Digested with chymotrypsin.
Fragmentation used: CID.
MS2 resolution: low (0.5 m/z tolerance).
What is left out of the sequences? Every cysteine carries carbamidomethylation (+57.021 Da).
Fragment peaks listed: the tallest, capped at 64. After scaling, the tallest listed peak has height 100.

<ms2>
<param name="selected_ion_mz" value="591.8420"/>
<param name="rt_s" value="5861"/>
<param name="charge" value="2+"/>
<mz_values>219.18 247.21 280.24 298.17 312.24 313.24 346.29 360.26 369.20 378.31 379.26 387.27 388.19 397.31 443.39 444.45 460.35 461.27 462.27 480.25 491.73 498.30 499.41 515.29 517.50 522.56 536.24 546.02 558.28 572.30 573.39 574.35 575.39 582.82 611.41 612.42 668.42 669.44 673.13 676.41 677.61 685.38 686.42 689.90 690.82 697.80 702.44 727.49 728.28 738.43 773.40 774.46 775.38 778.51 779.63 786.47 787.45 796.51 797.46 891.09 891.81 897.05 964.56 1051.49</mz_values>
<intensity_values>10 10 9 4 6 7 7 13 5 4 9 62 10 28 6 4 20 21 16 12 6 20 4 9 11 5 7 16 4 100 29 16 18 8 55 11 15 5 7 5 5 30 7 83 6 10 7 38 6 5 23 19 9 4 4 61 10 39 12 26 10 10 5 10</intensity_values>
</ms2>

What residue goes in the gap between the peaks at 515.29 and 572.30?
The spacing of 57.01 matches glycine (G), whose residue mass is 57.02.

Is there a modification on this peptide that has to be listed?
No, there is none to report.

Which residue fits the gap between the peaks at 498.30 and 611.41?
The match is leucine or isoleucine (L/I): gap 113.11, residue mass 113.08.

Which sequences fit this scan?
SLPVTLGQPASI (high, 99%)

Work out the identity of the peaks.
y2 = 219.18; y4 = 387.27; y5 = 515.29; y6 = 572.30; y7 = 685.38; y8 = 786.47; b3 = 298.17; b4 = 397.31; b5 = 498.30; b6 = 611.41; b7 = 668.42; b8 = 796.51; b11 = 1051.49; b3-H2O = 280.24; b4-H2O = 379.26; b5-H2O = 480.25; b8-H2O = 778.51; p-H2O 2+ = 582.82; y4 isotope = 388.19; b5 isotope = 499.41; y6 isotope = 573.39; b6 isotope = 612.42; b7 isotope = 669.44; y7 isotope = 686.42; y8 isotope = 787.45; b8 isotope = 797.46

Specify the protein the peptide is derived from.
Immunoglobulin kappa variable 2D-30 (IGKV2D-30, A0A075B6S6), residues 30 to 41 (not unique: other genes encoding it, 1).

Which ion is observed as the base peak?
At m/z 572.30: y6, corresponding to the last 6 residues (GQPASI), charge 1+.